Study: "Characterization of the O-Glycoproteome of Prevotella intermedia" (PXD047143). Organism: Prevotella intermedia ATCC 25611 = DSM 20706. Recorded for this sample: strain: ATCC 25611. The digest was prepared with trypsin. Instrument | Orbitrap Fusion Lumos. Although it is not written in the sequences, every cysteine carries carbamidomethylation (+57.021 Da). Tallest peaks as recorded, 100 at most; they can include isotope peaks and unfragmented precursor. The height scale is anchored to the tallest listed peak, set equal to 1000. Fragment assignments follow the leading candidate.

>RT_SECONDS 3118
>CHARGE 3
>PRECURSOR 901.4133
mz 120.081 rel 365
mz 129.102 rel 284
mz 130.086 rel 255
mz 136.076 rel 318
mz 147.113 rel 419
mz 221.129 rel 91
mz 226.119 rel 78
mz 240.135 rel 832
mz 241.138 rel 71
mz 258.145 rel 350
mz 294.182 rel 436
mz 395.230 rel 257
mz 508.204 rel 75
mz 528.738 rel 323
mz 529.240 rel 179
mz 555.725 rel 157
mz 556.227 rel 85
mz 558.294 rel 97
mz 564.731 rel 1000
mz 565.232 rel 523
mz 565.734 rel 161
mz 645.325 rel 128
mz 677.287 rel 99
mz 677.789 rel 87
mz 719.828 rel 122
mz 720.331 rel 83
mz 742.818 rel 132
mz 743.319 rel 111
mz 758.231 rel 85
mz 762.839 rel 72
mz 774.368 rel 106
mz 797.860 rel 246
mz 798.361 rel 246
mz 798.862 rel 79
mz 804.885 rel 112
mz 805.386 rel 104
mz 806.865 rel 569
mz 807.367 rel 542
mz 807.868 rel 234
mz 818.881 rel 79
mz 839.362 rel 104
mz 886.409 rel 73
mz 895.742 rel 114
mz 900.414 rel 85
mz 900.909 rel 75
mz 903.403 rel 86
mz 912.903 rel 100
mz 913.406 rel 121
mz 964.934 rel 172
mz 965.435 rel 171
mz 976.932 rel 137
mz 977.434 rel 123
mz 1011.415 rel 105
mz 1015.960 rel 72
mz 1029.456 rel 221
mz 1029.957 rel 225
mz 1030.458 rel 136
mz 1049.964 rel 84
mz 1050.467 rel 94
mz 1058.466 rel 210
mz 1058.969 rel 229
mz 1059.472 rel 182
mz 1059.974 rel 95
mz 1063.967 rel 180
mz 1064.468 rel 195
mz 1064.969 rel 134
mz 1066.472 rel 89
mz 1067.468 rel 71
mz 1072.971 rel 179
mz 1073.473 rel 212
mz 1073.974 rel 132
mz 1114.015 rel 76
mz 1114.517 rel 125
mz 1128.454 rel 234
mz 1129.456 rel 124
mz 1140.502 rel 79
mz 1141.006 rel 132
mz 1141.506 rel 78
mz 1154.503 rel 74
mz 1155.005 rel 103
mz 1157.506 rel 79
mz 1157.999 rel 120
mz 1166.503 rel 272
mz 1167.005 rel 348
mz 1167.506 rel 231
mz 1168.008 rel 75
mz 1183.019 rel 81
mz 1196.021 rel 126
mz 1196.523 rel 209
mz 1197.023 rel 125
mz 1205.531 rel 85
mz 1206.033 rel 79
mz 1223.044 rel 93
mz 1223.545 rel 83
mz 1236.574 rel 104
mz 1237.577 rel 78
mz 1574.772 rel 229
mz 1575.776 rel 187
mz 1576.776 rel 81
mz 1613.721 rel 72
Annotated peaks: 147.113 y1 +K | 294.182 y2 +F | 395.230 y3 +T | 558.294 y4 +Y | 645.325 y5 +S | 774.368 y6 +E | 903.403 y7 +E | 1066.472 y8 +Y | 1236.574 y10 +GL | 1574.772 y13 +PQL | 912.903 y15²⁺ +PD(+37.96) | 976.932 y17²⁺ +GA | 1058.466 y18²⁺ +Y | 1166.503 y20²⁺ +SE | 1223.044 y21²⁺ +L | 258.145 b3 +GSL | 1128.454 b11 | 129.102 y1-H2O | 130.086 y1-NH3 | 1049.964 y18-NH3²⁺ | 1157.506 y20-H2O²⁺ | 240.135 b3-H2O | 895.742 p-NH3³⁺ | 226.119 int. PQ | 120.081 imm. F | 136.076 imm. Y | 241.138 b3-H2O 13C | 913.406 y15²⁺ 13C | 977.434 y17²⁺ 13C | 1050.467 y18-NH3²⁺ 13C | 1058.969 y18²⁺ 13C | 1059.472 y18²⁺ 13C2 | 1059.974 y18²⁺ 13C3 | 1067.468 y8 13C | 1129.456 b11 13C | 1157.999 y20-H2O²⁺ 13C | 1167.005 y20²⁺ 13C | 1167.506 y20²⁺ 13C2 | 1168.008 y20²⁺ 13C3 | 1223.545 y21²⁺ 13C | 1237.577 y10 13C | 1575.776 y13 13C | 1576.776 y13 13C2
Candidate sequences: {"GSLLSEYGAPDPQLGLYEESYTFK with a potassium ion in place of a proton (+37.956 Da); the site is not settled": 0.90}
Precursor neutral mass: 2701.218 Da